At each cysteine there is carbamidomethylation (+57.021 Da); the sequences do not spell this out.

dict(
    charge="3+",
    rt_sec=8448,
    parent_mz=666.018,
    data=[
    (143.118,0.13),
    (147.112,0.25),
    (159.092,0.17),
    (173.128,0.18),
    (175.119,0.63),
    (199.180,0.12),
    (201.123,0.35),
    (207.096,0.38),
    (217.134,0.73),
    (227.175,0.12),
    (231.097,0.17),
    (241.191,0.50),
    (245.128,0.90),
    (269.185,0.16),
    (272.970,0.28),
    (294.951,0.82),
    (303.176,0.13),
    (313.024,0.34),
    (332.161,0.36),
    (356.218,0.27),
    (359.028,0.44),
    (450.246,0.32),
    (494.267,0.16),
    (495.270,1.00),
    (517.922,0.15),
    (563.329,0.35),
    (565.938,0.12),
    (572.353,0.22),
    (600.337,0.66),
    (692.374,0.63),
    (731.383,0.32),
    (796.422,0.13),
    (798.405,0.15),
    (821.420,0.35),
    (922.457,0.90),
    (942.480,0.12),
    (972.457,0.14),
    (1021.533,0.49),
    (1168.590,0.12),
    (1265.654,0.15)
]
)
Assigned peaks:
175.119 → y1+
303.176 → y2+
450.246 → y3+
563.329 → y4+
692.374 → y5+
821.420 → y6+
922.457 → y7+
1021.533 → y8+
1168.590 → y9+
1265.654 → y10+
269.185 → b2+
356.218 → b3+
600.337 → b5+
731.383 → b6+
241.191 → a2+
173.128 → int. LS-CO
201.123 → int. LS
217.134 → int. PF-CO
231.097 → int. TE
245.128 → int. PF
332.161 → int. SPF
First choice: (ac)-LLSPFMPFVTEELFQR
Posterior probability: 85%
Molecular formula: C95H142N20O25S | Calculated monoisotopic mass: 1995.0176 Da | Intensity explained: 62% | Cleavages seen: 13 of 15 | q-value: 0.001 | Source protein: Valine--tRNA ligase (VARS1, P26640) | Protein positions: 1059-1074 | Measured neutral mass: 1995.032 Da

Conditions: The sample was obtained from Homo sapiens. Extracellular nanoparticles (small extracellular vesicles, non-vesicular fractions, exomeres and supermeres) were isolated from DiFi colorectal cancer cells by sequential ultracentrifugation and iodixanol gradients. Their proteomes were compared by LC-MS/MS to define the protein content of supermeres. Digestion: trypsin. Instrument: Q Exactive Plus; fragmentation: HCD.